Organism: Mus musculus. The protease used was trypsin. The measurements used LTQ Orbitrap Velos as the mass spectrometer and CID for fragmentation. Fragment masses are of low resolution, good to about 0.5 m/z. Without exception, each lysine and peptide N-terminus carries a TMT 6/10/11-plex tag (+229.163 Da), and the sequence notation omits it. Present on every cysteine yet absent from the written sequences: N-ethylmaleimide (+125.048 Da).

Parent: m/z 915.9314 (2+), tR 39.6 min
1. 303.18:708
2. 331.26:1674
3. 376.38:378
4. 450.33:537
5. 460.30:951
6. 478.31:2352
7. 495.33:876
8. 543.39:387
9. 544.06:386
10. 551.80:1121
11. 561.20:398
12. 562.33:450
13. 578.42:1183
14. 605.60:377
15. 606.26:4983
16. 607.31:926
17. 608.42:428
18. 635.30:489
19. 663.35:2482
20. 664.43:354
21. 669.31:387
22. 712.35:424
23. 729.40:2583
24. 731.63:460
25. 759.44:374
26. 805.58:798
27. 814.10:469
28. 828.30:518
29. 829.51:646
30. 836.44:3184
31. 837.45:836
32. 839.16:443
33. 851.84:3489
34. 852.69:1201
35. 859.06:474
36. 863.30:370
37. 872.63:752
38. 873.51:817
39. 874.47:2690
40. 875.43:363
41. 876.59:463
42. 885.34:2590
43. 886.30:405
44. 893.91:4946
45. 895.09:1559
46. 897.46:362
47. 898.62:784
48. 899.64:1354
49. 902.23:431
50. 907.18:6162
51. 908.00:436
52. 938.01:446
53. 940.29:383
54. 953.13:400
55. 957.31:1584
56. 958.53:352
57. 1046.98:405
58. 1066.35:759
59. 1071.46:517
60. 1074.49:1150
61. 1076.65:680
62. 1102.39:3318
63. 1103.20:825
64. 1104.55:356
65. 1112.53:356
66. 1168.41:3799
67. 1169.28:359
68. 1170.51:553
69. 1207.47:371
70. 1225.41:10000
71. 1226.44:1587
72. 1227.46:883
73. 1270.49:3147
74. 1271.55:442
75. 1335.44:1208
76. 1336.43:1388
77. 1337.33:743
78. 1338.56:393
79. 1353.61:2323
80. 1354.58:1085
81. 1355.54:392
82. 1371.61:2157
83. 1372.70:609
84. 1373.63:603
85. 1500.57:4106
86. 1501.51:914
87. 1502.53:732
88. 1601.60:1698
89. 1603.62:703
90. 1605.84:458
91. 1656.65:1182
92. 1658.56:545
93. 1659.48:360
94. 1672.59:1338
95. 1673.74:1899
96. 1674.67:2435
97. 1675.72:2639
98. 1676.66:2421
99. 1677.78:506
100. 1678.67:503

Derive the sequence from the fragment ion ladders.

Precursor at m/z 915.9314 and 2+, hence neutral mass 1829.848 Da.

The y series is read from the C-terminus and starts from water plus a proton (19.018):
y(n) 561.20: +542.18 = a gap (residues unknown)
y(n) 729.40: +168.20 = tentatively A + P, order unknown
y(n) 957.31: +227.91 = C(+125.05)
y(n) 1071.46: +114.15 = N
y(n) 1168.41: +96.95 = P
y(n) 1225.41: +57.00 = G
y(n) 1500.57: +275.16 = tentatively F + Q, or M(+15.99) + Q, order unknown
Interval from the last y ion to the full peptide (MH+): 330.29 = T with the terminal +229.16

b ladder, read from the N-terminal end, beginning with a proton (1.007):
b1 331.26: +330.25 = T with the terminal +229.16
b2 478.31: +147.05 = F
b3 606.26: +127.95 = Q
b4 663.35: +57.09 = G
b6 874.47: +211.12 = tentatively N + P, order unknown
b7 1102.39: +227.92 = C(+125.05)
b9 1270.49: +168.10 = tentatively A + P, order unknown
b10 1371.61: +101.12 = T
b12 1656.65: +285.04 = tentatively C(+125.05) + G, or E + R, or V + W, order unknown
Last b ion to MH+ minus water: 156.19 = R

That gives TFQGPNC<168.10>T<285.04>R; these steps do not settle the rest.

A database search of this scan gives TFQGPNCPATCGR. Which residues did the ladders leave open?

PA weighs 168.090, for the gap of 168.10.
C(+125.05)G weighs 285.078, for the gap of 285.04.
Calculated mass 1829.839 Da; observed 1829.848 Da.

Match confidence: confident, 99%
Annotation:
a1 303.18
b1 331.26
a2 450.33
b2-H2O or y3 460.30
b2 478.31
y4 561.20
a3 578.42
b3 606.26
b3 iso1 607.31
a4 635.30
b4 663.35
b4 iso1 664.43
y6-NH3 712.35
y6 729.40
b6 874.47
b6 iso1 875.43
precursor-H2O²⁺ 907.18
y7-NH3 940.29
y7 957.31
y8 1071.46
a7 1074.49
b7 1102.39
b7 iso1 1103.20
y9 1168.41
y9 iso1 1169.28
y10-H2O 1207.47
y10 1225.41
y10 iso1 1226.44
b9 1270.49
b9 iso1 1271.55
y11-H2O 1335.44
y11-NH3 1336.43
y11-NH3 iso1 1337.33
y11 or b10-H2O 1353.61
b10 1371.61
b10 iso1 1372.70
y12 1500.57
y12 iso1 1501.51
b12 1656.65